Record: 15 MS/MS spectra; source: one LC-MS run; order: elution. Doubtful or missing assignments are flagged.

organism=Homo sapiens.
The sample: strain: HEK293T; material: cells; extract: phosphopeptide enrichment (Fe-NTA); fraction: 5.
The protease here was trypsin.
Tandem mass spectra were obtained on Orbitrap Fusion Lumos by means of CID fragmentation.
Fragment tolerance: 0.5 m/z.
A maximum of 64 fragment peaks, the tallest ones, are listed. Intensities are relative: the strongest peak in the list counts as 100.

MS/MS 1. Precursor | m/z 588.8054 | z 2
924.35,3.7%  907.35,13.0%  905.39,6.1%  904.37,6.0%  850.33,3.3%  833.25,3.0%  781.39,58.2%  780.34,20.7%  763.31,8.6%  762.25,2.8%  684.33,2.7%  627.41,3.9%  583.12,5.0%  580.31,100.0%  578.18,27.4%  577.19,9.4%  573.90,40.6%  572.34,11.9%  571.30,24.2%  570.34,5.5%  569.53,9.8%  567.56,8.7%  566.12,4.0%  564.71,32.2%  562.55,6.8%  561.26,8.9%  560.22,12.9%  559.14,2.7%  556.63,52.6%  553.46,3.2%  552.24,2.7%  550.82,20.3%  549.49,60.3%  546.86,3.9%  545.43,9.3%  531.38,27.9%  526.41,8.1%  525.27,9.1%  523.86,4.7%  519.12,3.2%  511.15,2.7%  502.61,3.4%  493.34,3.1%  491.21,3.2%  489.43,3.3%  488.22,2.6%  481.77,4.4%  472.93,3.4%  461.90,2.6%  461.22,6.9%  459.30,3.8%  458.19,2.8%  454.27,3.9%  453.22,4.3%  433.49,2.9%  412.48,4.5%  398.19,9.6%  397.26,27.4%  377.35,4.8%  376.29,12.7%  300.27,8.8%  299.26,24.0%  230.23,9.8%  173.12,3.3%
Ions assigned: no ion series assigned
Best match: no reliable match
Measured neutral mass: 1175.596 Da

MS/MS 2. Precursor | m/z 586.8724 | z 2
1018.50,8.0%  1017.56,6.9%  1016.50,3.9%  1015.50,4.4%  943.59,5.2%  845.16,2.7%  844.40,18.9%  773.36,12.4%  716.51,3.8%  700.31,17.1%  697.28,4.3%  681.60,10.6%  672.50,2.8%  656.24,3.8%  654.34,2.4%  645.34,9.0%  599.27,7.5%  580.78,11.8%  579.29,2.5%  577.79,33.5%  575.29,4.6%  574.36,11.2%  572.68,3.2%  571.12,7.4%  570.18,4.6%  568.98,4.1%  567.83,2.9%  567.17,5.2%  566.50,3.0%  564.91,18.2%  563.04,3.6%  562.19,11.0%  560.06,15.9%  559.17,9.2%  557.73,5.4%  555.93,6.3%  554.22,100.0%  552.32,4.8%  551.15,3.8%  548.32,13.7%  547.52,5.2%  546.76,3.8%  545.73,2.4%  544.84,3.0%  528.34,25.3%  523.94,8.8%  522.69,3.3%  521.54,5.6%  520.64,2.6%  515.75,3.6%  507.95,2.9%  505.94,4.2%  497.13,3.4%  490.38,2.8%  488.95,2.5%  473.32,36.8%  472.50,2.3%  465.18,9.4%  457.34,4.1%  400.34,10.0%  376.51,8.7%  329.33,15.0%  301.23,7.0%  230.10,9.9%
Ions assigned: {"a1": 301.23, "b1": 329.33, "b2": 400.34, "b3": 457.34, "y2": 473.32, "b4": 528.34, "y3": 574.36, "y3 isotope": 575.29, "prec-H2O 2+": 577.79, "b5": 599.27, "y4": 645.34, "b6": 700.31, "y5": 716.51, "y6": 773.36, "y7": 844.40}
Best match: [+229.1629]-VAGAATPK[+229.1629] 99%
Calculated monoisotopic mass: 1171.7331 Da
Cleavages seen: 6 of 7
Source protein: Histone H1.3 (H1-3, P16402)
Protein positions: 142-149
Measured neutral mass: 1171.730 Da

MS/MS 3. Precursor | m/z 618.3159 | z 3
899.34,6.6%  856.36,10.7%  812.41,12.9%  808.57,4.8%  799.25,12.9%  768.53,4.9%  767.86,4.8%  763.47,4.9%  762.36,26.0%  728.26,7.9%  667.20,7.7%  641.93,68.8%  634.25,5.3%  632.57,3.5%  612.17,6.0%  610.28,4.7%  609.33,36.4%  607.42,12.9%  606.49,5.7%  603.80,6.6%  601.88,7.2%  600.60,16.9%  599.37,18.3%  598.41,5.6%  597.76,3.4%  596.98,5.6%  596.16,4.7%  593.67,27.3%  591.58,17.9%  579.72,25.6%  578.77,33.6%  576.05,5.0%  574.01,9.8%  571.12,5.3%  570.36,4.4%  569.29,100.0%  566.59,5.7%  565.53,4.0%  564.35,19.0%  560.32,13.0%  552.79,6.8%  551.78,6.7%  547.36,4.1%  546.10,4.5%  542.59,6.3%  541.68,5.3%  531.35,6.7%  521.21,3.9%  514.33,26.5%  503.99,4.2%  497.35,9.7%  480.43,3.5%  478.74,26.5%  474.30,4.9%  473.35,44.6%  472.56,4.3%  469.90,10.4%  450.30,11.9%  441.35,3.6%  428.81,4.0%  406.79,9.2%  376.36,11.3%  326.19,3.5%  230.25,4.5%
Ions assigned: {"y5": 514.33, "y7": 812.41, "y8": 899.34}
Best match: [+229.1629]-GIIVIGDGSS[+79.9663]MDVIAP 20% or [+229.1629]-GIIVIGDGS[+79.9663]SMDVIAP 10%
Measured neutral mass: 1851.926 Da

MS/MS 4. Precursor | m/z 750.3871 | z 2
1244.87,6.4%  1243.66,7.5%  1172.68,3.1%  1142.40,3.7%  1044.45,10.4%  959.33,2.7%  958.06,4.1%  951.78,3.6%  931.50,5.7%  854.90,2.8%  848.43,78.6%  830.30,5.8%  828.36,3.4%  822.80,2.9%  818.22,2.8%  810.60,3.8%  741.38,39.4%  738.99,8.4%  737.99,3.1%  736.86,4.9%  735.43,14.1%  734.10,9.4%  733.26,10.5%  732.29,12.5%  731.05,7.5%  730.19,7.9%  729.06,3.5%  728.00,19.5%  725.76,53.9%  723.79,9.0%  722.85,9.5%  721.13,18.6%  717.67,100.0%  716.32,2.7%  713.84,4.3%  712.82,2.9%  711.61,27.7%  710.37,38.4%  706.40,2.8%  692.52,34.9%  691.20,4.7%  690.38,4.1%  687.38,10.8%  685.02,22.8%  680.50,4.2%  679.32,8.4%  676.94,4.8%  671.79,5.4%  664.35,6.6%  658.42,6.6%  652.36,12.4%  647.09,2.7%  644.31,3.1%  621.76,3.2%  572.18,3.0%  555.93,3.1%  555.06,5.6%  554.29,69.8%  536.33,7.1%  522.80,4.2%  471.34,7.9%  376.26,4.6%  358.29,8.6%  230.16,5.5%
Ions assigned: {"b1": 358.29, "y1": 376.26, "b2": 471.34, "y7-H3PO4 2+": 522.80, "y2": 536.33, "b3-H3PO4": 554.29, "b3": 652.36, "y3": 664.35, "b4-NH3": 732.29, "prec-H2O 2+": 741.38, "y5": 848.43, "y6-H3PO4": 931.50, "y7-H3PO4": 1044.45}
Best match: [+229.1629]-QIT[+79.9663]PSQC[+57.0215]K[+229.1629] 85%
Calculated monoisotopic mass: 1498.7621 Da
Cleavages seen: 6 of 7
Source protein: Centromere-associated protein E (CENPE, Q02224)
Protein positions: 2620-2627
Measured neutral mass: 1498.760 Da

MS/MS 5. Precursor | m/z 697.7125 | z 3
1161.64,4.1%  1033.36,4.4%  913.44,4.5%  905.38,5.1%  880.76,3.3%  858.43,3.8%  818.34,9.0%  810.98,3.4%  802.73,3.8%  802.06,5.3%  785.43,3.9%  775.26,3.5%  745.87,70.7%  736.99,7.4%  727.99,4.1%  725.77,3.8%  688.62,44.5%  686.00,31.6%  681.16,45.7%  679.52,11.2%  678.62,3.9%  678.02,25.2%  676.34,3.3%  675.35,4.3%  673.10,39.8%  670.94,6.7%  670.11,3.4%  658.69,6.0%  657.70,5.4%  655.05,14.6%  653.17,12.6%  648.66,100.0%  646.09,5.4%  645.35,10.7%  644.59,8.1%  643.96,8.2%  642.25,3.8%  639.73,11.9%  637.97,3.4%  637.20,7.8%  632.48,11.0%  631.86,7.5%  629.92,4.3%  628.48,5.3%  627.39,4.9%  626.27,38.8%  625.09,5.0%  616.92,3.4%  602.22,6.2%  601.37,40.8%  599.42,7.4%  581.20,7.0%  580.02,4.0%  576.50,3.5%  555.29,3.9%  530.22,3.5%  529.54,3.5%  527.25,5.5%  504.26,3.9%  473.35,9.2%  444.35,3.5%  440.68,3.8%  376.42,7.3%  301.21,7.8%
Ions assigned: {"y1": 376.42, "y2": 504.26, "b3": 527.25, "y3": 601.37, "y3 isotope": 602.22, "b9 2+": 645.35, "y4": 688.62, "b11 2+": 745.87, "b5": 818.34, "b13 2+": 858.43, "b6": 905.38, "y6-NH3": 913.44, "b8": 1161.64}
Best match: [+229.1629]-TPVQYSQQQNSPQK[+229.1629] 99%
Calculated monoisotopic mass: 2090.1162 Da
Cleavages seen: 9 of 13
Source protein: Proliferation marker protein Ki-67 (MKI67, P46013)
Protein positions: 347-360
Measured neutral mass: 2090.116 Da

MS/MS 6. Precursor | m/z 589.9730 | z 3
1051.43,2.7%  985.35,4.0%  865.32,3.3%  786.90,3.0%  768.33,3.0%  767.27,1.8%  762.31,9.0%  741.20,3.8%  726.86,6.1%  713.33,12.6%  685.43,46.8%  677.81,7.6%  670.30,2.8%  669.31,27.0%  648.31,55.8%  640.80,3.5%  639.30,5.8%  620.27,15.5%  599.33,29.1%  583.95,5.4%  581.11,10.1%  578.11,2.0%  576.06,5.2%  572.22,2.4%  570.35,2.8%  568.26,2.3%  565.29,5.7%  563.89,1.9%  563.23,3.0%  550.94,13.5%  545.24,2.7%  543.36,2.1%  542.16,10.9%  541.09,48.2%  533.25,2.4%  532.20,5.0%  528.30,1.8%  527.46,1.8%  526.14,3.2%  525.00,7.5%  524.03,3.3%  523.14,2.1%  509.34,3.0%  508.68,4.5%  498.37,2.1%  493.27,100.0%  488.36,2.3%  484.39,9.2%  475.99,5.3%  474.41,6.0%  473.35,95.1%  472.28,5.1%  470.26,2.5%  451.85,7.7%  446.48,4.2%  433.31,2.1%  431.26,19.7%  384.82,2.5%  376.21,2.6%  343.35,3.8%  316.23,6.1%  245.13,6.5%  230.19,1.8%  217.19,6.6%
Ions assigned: {"y1": 376.21, "y2": 473.35, "y2 isotope": 474.41, "y7-H3PO4 2+": 475.99, "b7-H3PO4 2+": 493.27, "b3-H3PO4": 509.34, "y7 2+": 525.00, "y3-H2O": 570.35, "y9-H3PO4 2+ or y8 2+": 581.11, "b9-H3PO4 2+": 599.33, "b9 2+": 648.31, "y4": 685.43, "y10 2+": 713.33}
Best match: [+229.1629]-IS[+79.9663]PLS[+79.9663]VPPDPK[+229.1629] 50%
Measured neutral mass: 1766.897 Da

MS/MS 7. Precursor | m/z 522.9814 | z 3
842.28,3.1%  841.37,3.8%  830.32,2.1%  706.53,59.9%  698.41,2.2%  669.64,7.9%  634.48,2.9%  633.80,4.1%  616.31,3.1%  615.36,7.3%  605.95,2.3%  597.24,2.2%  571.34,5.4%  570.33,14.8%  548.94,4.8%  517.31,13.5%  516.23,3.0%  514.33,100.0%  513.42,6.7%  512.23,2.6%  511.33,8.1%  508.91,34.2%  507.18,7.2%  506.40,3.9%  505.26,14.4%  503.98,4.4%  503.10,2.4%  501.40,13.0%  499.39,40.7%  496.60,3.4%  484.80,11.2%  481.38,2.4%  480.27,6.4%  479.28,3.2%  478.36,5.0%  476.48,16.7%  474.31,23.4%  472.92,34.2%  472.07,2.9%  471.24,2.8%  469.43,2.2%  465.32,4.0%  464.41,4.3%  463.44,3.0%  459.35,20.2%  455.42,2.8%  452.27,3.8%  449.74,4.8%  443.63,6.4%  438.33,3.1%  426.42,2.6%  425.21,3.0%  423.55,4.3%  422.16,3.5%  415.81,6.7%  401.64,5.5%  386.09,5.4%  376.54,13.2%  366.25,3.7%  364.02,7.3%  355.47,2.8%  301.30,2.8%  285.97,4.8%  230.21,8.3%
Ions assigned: {"b1": 301.30, "y1": 376.54, "b3": 471.24, "b8 2+": 499.39, "y7-H2O 2+ or b4-NH3": 511.33, "prec-H2O 3+": 517.31, "y3": 570.33, "y3 isotope": 571.34, "b5": 615.36, "b5 isotope": 616.31, "b7": 841.37}
Best match: [+229.1629]-AGLGSPERPPK[+229.1629] 85%
Calculated monoisotopic mass: 1565.9295 Da
Cleavages seen: 6 of 10
Source protein: Coiled-coil domain-containing protein 86 (CCDC86, Q9H6F5)
Protein positions: 54-64
Measured neutral mass: 1565.922 Da

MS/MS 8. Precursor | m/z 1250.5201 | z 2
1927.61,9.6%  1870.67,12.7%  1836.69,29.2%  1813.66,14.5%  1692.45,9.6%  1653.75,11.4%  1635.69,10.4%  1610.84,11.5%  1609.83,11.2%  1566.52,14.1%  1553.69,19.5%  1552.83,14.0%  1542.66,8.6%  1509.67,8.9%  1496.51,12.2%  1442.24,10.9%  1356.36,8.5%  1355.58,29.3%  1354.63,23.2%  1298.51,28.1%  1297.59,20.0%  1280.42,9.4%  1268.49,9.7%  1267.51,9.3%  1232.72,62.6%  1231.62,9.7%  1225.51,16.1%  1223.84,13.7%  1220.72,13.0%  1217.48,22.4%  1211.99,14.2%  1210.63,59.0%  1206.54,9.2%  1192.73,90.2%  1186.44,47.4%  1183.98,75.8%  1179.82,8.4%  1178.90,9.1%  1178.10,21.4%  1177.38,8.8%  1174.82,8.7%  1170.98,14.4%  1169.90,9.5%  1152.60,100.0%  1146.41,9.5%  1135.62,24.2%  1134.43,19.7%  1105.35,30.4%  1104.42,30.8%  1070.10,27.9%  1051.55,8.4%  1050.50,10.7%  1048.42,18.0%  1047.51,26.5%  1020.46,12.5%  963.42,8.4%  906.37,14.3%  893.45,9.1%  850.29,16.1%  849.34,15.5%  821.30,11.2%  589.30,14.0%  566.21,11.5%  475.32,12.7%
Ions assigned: no ion series assigned
Best match: not identified
Measured neutral mass: 2499.026 Da

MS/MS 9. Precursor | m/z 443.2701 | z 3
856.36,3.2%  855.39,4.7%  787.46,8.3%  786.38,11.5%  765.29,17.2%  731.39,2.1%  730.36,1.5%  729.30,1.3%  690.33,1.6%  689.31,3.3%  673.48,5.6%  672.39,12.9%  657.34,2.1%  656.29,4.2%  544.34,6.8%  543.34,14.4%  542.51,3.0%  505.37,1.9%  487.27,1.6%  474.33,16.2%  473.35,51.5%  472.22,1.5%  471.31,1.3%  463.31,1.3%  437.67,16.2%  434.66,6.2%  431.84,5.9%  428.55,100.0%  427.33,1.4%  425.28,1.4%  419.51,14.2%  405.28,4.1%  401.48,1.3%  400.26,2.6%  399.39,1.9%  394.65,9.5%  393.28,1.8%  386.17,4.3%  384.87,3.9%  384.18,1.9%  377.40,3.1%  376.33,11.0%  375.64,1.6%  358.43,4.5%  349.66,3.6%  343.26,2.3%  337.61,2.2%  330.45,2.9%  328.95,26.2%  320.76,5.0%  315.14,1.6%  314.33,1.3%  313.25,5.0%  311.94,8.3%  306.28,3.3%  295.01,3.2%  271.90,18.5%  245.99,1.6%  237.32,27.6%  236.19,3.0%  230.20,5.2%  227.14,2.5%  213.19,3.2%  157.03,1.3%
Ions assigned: no ion series assigned
Best match: unidentified
Measured neutral mass: 1326.788 Da

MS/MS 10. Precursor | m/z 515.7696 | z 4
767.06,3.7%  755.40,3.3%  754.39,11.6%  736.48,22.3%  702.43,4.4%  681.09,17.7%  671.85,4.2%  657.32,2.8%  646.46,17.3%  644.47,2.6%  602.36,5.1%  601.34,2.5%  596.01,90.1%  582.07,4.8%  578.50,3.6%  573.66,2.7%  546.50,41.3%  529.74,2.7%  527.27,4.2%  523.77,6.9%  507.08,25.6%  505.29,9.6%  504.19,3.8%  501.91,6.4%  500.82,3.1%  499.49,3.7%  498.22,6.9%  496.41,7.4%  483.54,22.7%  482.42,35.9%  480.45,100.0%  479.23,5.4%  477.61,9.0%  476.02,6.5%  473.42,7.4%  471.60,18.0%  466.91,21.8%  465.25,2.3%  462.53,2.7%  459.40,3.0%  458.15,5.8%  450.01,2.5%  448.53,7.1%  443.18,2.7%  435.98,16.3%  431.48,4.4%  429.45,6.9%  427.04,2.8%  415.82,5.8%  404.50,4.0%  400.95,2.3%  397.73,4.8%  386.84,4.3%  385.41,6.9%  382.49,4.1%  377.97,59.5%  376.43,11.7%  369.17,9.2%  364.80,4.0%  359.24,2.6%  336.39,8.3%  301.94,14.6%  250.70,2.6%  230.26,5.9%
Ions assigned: {"y3 2+": 301.94, "y4-H3PO4 2+": 336.39, "y1": 376.43, "y5 2+": 435.98, "y2": 505.29, "b5 2+": 546.50, "b6 2+": 596.01, "y3": 602.36, "b7 2+": 646.46, "b8-H3PO4 2+": 681.09}
Best match: [+229.1629]-EMEDK[+229.1629]VTS[+79.9663]PEK[+229.1629] 90%
Calculated monoisotopic mass: 2059.0517 Da
Cleavages seen: 6 of 10
Source protein: cAMP-regulated phosphoprotein 19 (ARPP19, P56211)
Protein positions: 16-26
Measured neutral mass: 2059.049 Da

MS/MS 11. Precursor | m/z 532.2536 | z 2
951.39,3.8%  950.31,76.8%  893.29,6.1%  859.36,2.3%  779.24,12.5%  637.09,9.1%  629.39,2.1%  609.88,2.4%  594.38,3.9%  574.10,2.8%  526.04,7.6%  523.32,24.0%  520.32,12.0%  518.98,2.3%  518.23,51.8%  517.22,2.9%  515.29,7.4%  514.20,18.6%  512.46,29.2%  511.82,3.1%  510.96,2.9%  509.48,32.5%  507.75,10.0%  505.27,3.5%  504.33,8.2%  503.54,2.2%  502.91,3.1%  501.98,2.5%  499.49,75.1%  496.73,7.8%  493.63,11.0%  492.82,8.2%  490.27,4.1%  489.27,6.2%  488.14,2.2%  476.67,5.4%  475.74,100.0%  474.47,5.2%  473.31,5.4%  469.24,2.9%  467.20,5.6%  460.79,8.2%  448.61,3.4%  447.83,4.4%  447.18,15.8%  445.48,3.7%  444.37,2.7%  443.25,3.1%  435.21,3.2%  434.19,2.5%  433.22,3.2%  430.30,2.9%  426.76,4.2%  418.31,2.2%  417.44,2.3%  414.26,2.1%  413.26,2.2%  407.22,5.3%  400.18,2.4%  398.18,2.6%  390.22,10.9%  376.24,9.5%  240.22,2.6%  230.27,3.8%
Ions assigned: no ion series assigned
Best match: no confident match
Measured neutral mass: 1062.493 Da

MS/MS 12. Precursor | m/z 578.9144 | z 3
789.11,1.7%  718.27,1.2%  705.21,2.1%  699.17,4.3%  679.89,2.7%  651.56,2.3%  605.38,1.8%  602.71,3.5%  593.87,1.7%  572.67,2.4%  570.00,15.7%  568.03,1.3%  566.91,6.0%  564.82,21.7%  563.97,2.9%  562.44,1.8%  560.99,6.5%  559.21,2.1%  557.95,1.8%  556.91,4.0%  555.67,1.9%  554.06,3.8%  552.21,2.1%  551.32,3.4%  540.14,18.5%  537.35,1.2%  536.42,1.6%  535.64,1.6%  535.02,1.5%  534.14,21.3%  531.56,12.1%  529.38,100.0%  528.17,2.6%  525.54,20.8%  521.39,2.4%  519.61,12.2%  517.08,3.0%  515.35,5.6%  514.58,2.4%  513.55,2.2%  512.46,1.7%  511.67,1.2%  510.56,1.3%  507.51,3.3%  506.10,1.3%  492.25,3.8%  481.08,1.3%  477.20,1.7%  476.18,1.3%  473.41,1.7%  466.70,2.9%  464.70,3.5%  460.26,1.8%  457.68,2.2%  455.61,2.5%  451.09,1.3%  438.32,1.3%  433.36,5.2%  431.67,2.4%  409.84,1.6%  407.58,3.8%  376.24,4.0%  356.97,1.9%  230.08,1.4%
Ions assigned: no ion series assigned
Best match: unassigned
Measured neutral mass: 1733.721 Da

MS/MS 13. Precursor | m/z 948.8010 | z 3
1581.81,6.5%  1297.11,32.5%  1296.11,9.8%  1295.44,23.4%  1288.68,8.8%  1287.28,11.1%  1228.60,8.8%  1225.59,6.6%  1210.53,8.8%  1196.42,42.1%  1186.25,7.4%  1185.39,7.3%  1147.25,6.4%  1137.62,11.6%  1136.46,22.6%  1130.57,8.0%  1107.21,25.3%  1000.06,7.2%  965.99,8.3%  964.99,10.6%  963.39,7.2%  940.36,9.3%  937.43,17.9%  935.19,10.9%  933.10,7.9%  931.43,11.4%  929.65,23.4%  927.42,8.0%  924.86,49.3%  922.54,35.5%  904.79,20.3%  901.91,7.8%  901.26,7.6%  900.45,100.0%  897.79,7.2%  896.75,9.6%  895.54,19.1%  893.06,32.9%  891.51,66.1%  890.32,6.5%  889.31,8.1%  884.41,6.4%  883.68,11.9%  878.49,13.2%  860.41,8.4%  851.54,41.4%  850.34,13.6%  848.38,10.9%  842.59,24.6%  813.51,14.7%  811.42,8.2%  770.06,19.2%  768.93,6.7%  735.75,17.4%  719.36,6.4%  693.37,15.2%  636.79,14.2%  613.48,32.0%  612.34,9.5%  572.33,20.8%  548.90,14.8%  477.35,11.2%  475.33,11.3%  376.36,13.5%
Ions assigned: no ion series assigned
Best match: no confident match
Measured neutral mass: 2843.381 Da

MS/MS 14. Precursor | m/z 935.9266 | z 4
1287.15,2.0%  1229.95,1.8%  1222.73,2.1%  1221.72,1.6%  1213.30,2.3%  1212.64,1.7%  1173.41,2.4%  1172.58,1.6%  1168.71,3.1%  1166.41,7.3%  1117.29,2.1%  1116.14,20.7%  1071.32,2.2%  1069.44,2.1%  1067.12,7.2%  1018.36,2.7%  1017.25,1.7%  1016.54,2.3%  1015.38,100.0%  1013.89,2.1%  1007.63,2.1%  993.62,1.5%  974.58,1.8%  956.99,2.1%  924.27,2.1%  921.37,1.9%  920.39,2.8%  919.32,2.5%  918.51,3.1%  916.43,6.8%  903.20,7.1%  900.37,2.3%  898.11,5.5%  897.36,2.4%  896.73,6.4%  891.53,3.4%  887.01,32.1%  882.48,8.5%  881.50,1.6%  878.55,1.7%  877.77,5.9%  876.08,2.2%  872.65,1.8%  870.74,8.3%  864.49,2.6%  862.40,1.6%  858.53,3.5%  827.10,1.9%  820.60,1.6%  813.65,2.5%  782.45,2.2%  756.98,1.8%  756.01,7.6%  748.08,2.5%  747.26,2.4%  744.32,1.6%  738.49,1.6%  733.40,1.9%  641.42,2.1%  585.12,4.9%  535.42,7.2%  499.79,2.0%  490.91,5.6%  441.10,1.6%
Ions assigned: {"b6-NH3": 882.48, "y8": 924.27, "y26 3+": 1015.38, "y17-H3PO4 2+": 1018.36, "y18 2+": 1116.14, "y19 2+": 1166.41, "b9": 1168.71}
Best match: [+229.1629]-IINQNSVAVLQTPPDIQS[+79.9663]EHS[+79.9663]RDGEMDDSR 20% or [+229.1629]-IINQNSVAVLQT[+79.9663]PPDIQSEHS[+79.9663]RDGEMDDSR 20% or [+229.1629]-IINQNSVAVLQT[+79.9663]PPDIQS[+79.9663]EHSRDGEMDDSR 15% or [+229.1629]-IINQNSVAVLQTPPDIQS[+79.9663]EHSRDGEMDDS[+79.9663]R 10%
Measured neutral mass: 3739.677 Da

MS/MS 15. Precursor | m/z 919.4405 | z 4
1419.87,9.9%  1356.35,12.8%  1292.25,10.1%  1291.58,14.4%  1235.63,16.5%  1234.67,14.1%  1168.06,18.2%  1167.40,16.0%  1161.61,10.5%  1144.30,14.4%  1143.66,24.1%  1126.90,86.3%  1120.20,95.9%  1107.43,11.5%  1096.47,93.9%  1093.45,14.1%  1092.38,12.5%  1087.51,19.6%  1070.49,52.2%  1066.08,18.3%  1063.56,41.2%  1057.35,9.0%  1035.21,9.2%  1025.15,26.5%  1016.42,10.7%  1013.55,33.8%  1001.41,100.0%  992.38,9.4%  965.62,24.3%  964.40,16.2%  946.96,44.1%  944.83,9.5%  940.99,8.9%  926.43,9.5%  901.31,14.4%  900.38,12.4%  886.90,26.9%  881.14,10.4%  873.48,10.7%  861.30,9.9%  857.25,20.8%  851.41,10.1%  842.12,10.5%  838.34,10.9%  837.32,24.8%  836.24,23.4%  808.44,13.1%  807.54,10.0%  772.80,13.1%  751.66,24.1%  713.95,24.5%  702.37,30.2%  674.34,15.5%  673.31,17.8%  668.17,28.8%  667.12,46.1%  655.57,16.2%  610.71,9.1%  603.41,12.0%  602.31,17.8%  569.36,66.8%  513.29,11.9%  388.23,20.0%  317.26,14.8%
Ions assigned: {"y3": 602.31, "b7": 673.31, "y11 2+": 772.80, "b13 2+": 808.44, "y21 3+": 1001.41, "b10-H2O": 1013.55, "y23 3+": 1063.56, "b17 2+": 1066.08, "y17 2+": 1144.30, "b20 2+": 1235.63}
Best match: [+42.0106]-ASTEGANNM[+15.9949]PK[+229.1629]QVEVRMHDSHLGS[+79.9663]EEPK[+229.1629] 20% or [+42.0106]-ASTEGANNMPK[+229.1629]QVEVRM[+15.9949]HDSHLGS[+79.9663]EEPK[+229.1629] 15%
Measured neutral mass: 3673.733 Da